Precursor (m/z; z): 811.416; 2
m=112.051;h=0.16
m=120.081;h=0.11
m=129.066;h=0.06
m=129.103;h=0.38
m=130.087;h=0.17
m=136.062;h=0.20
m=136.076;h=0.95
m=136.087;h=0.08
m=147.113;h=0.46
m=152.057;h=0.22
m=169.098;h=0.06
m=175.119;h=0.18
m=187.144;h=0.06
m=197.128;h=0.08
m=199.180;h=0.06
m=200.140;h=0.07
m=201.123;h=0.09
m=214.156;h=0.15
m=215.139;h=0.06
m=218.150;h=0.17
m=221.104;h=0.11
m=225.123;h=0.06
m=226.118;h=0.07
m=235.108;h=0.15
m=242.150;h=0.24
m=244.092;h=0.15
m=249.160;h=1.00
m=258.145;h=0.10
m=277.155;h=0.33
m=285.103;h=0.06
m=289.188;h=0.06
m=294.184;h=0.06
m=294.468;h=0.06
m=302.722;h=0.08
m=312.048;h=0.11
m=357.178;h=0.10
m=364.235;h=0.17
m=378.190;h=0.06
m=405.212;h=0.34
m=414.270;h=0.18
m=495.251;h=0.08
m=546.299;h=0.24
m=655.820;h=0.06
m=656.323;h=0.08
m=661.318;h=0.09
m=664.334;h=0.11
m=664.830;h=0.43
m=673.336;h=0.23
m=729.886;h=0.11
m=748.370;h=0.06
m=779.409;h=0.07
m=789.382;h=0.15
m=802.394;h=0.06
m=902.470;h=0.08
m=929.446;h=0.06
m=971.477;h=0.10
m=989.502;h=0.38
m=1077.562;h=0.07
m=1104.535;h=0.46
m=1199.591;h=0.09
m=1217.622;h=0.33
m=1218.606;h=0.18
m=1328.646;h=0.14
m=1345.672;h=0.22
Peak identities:
147.113: y1 +K
546.299: y4 +RNE
661.318: y5 +D
789.382: y6 +Q
902.470: y7 +L
989.502: y8 +S
495.251: y8^2+
1104.535: y9 +D
1217.622: y10 +L
1345.672: y11 +Q
673.336: y11^2+
729.886: y12^2+ +I
277.155: b2 +YI
405.212: b3 +Q
129.103: y1-18
130.087: y1-17
258.145: y2-18
971.477: y8-18
1199.591: y10-18
664.334: y11-18^2+
1328.646: b11-18
664.830: b11-18^2+
249.160: a2
802.394: precursor-18^2+
201.123: int. SL
214.156: int. IQ-28
242.150: int. IQ
244.092: int. QD
357.178: int. QLD
136.076: immonium Y
Sequences that fit:
1. YIQLDSLQDRNEK	0.99
PTMs: none | Molecular formula: C69H112N20O25 | Backbone bonds with an ion: 10 of 12 | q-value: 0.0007 | Protein: Malic enzyme (men-1, Q9U296) | Organism: Caenorhabditis elegans | Precursor neutral mass: 1620.817 Da

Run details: Species in the dataset: Caenorhabditis elegans and Homo sapiens. The peptides come from proteins digested with trypsin. The fragmentation method was HCD, and the measurements were made on Q Exactive HF.